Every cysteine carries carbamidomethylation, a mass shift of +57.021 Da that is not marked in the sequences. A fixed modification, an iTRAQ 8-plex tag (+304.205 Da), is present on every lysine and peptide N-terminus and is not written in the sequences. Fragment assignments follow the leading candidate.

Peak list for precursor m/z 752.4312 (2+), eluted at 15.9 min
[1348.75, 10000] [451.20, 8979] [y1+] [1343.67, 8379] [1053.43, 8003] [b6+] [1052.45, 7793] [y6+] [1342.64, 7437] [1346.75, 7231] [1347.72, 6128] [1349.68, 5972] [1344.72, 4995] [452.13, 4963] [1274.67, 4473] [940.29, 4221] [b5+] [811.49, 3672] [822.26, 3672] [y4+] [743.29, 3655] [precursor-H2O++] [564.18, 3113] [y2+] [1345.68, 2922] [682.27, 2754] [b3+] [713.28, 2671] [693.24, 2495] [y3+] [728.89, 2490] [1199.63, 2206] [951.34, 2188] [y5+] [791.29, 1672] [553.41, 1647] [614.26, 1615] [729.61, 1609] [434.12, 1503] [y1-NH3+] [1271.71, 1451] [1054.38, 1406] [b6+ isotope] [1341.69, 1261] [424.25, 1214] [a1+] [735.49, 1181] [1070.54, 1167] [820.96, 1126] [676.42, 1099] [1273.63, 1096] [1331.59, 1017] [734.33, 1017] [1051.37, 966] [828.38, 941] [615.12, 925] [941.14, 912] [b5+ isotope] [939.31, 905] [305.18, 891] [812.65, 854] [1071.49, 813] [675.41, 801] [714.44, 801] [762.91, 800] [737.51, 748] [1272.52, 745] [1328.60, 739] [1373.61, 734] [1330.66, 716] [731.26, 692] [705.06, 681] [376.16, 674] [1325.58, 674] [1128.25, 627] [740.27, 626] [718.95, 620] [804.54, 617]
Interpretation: FTEEELK
Probability correct: 50%
Runners-up: FTEEEIK 50%
These differ only by I and L, which have the same mass.

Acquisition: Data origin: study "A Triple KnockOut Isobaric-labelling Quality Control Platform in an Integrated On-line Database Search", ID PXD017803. Taxon: Saccharomyces cerevisiae. Digestion enzyme: trypsin. The fragments were produced by CID. Fragment tolerance: 0.5 m/z.